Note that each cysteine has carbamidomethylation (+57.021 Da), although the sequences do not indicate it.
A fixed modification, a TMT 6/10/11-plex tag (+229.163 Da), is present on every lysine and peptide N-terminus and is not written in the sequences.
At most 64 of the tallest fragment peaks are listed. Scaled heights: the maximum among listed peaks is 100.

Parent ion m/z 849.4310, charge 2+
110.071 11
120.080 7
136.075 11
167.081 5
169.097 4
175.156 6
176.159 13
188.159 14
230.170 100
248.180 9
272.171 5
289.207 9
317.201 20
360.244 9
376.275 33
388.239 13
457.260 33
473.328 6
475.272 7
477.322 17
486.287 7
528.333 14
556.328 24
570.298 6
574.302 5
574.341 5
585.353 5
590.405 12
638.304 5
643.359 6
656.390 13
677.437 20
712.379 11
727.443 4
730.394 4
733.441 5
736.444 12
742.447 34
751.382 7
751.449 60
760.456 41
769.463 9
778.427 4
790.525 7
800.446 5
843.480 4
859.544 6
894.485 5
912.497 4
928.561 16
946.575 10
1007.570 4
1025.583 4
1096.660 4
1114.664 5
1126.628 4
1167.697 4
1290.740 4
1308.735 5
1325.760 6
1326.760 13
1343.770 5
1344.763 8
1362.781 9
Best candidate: SASVS(ph)S(ph)ISLTK
Estimated confidence: leaning, 65%
Alternative assignments: SAS(ph)VSS(ph)ISLTK (doubtful, 30%)
From protein: Son of sevenless homolog 1 (SOS1, Q07889); Protein positions: 1132-1142; Species: Homo sapiens; Measured neutral mass: 1696.847 Da
Labelled peaks for the first candidate:
230.170 whole tag
289.207 a1
317.201 b1
360.244 a2
376.275 y1
388.239 b2
457.260 b3-H2O
475.272 b3
477.322 y2
556.328 b4-H2O
574.341 b4
590.405 y3
643.359 b5-H3PO4
677.437 y4
790.525 y5
800.446 precursor-H3PO4++
859.544 y6-H3PO4

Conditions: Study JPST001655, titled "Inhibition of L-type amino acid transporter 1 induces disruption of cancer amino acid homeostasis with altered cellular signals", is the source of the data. Derived from Homo sapiens. Phosphoproteomics of three human biliary tract cancer cell lines treated briefly with the LAT1 inhibitor JPH203 versus untreated controls. Cells were treated for 15 or 30 minutes to find immediate phosphorylation signaling changes. Conditions of this sample: material: biliary tract cancer cells; strain: KKU-100; time: 30 min; extract: Fe(III)-IMAC phosphopeptide enrichment. The protease used was trypsin. Recorded on Q Exactive.